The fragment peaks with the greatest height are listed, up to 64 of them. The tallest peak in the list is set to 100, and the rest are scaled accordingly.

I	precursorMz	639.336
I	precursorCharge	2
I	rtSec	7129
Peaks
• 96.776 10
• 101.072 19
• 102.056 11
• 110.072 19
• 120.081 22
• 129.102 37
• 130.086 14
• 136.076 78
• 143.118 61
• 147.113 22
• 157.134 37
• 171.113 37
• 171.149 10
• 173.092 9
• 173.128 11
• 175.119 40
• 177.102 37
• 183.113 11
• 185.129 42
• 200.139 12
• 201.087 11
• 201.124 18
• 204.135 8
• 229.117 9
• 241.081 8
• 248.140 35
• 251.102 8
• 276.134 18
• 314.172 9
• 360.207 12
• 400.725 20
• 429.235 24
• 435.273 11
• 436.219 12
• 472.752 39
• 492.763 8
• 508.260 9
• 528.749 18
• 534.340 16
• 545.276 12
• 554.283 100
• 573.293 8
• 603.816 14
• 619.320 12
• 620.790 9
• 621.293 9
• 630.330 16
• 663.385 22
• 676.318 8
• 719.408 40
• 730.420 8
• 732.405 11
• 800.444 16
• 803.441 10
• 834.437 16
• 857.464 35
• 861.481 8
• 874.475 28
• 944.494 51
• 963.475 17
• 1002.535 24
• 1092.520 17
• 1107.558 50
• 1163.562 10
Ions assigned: {"y1": 175.119, "y3": 435.273, "y4": 534.340, "y5": 663.385, "y6": 800.444, "y6(2+)": 400.725, "y7": 857.464, "y7(2+)": 429.235, "y8": 944.494, "y8(2+)": 472.752, "y9": 1107.558, "y9(2+)": 554.283, "y10(2+)": 603.816, "b2": 171.113, "y9-H2O(2+)": 545.276, "a2": 143.118, "precursor-H2O(2+)": 630.330, "int EV-CO": 201.124, "int EV": 229.117, "int YS": 251.102, "immonium E": 102.056, "immonium H": 110.072, "immonium F": 120.081, "immonium Y": 136.076}
Peptide call: AVYSGHEVFLR
Match probability: 99%
Could also be: none close
Matched intensity: 53% | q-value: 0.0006

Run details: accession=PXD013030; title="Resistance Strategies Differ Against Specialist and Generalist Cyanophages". The sample: organism: Synechococcus; treatment: cyanophage infection. Protein digestion was performed with trypsin. Instrument = Q Exactive; fragmentation = HCD.